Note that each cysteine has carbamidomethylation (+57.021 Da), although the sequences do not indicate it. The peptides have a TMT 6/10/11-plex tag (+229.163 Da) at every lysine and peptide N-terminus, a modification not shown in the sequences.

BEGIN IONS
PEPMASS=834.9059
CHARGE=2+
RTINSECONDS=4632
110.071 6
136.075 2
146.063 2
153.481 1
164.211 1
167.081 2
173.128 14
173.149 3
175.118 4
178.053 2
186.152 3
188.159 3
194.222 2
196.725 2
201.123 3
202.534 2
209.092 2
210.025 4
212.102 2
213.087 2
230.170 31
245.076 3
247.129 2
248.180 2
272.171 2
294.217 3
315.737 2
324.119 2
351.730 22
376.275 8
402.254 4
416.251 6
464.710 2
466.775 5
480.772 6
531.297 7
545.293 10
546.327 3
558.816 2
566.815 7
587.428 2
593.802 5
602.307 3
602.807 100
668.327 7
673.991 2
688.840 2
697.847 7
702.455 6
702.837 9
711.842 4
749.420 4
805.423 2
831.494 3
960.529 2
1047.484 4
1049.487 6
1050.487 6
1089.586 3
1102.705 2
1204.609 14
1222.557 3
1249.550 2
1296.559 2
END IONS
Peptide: KDEEEDMSLD
Estimated confidence: 0.99
Theoretical neutral mass: 1667.7966 Da
Intensity explained: 56%
Protein: Proteasomal ubiquitin receptor ADRM1 (ADRM1, Q16186)
Protein positions: 398-407
Protein's organism: Homo sapiens
Residues whose order the peaks leave open: L9-D10
Fragment assignments:
- SL-CO internal, 173.128
- SL internal, 201.123
- cleaved tag, 230.170
- DE internal, 245.076
- y2+, 247.129
- b5++, 545.293
- b1+, 587.428
- b6-H2O++, 593.802
- b6++, 602.807
- b7++, 668.327
- b2+, 702.455
- b8-H2O++, 702.837
- b8++, 711.842
- b3+, 831.494
- b4+, 960.529
- b5+, 1089.586
- b6+, 1204.609

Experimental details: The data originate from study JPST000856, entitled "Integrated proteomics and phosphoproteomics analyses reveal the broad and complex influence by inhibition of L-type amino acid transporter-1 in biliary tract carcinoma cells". Sample: Homo sapiens. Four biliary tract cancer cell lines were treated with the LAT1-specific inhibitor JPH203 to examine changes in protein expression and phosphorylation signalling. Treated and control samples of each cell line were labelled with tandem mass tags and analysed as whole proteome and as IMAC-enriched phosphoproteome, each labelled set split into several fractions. The sample: strain: KKU-055; material: biliary tract cancer cells; extract: whole proteome. enzyme=trypsin. The spectra were recorded on Q Exactive.